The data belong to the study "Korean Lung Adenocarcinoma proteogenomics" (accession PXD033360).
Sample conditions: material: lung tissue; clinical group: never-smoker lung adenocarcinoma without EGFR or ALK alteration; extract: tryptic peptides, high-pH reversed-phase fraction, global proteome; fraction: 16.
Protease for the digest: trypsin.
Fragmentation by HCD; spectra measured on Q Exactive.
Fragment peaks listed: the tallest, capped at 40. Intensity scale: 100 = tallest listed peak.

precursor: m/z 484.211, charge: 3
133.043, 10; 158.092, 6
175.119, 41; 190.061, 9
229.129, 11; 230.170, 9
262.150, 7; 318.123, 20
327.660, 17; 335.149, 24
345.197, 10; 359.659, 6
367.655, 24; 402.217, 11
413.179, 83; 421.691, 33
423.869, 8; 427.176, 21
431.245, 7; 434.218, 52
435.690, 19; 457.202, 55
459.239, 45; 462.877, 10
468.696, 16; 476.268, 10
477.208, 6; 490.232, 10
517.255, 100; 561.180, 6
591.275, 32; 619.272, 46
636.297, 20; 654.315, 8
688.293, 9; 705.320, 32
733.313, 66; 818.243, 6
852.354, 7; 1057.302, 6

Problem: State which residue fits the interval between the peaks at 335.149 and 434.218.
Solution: That is a gap of 99.069, so it matches valine (V) (residue mass 99.068).

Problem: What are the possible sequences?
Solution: (tmt)-DGGC(cam)NHM(ox)VC(cam)R [high]

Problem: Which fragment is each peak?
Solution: y1 175.119, y2 335.149, y3 434.218, y5^2+ 359.659, b1 345.197, b2 402.217, b3 459.239, b4 619.272, b5 733.313, b6^2+ 435.690, y1-NH3 158.092, y2-NH3 318.123, y4-CH4SO 517.255, y5-CH4SO 654.315, y5-CH4SO^2+ 327.660, b6-H2O 852.354, b6-NH3^2+ 427.176, a3 431.245, a4 591.275, a5 705.320, precursor-CH4SO^3+ 462.877, imm. C(cam) 133.043, cleaved tag 230.170

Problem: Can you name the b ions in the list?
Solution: b1, b2, b3, b4, b5 and b6.

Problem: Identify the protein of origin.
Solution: E3 ubiquitin-protein ligase ARIH1 (ARIH1, Q9Y4X5), residues 354 to 363.

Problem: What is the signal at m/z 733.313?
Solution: The peak at m/z 733.313 is assigned to b5, which represents the first 5 residues (DGGCN), charge 1+.

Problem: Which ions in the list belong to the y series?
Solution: y1, y2, y3 and y5.